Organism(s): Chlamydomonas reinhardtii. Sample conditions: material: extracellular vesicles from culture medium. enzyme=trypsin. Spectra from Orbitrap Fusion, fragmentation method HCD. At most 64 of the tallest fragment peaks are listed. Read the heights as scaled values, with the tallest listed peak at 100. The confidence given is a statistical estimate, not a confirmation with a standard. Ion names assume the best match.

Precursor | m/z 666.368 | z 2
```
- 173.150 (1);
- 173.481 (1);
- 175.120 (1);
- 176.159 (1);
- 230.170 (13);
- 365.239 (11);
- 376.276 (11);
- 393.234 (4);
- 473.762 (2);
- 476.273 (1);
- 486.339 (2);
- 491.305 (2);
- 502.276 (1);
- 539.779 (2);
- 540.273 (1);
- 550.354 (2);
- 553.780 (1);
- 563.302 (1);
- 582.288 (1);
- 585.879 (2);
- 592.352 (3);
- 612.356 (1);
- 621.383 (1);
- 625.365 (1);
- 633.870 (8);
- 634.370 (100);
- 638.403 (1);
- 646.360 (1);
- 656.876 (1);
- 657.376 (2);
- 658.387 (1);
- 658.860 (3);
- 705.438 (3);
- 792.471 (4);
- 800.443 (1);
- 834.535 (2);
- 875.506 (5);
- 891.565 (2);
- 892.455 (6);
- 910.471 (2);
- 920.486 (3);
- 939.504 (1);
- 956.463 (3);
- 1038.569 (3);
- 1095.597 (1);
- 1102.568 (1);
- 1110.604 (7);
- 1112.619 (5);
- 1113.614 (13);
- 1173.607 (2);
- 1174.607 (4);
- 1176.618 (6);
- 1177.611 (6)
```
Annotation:
376.28  y1+
491.31  y2+
592.35  y3+
705.44  y4+
792.47  y5+
939.50  y6+
393.23  b1+
540.27  b2+
956.46  b6+
875.51  y6-CH4SO+
476.27  b2-CH4SO+
563.30  b3-CH4SO+
365.24  a1+
634.37  p-CH4SO++
230.17  cleaved tag
Proposed peptides:
1. [TMT6plex]-YM[Oxidation]SLTDK[TMT6plex] - near certain, 99%
Formula: C53[13C]8H100N10[15N]2O18S
Share of listed intensity explained: 62%
Protein match: Histidine kinase/HSP90-like ATPase domain-containing protein (CHLRE_09g386750v5, A8J1U1)
Protein's organism: Chlamydomonas reinhardtii
Observed mass: 1330.721 Da
Order not shown by the fragments: none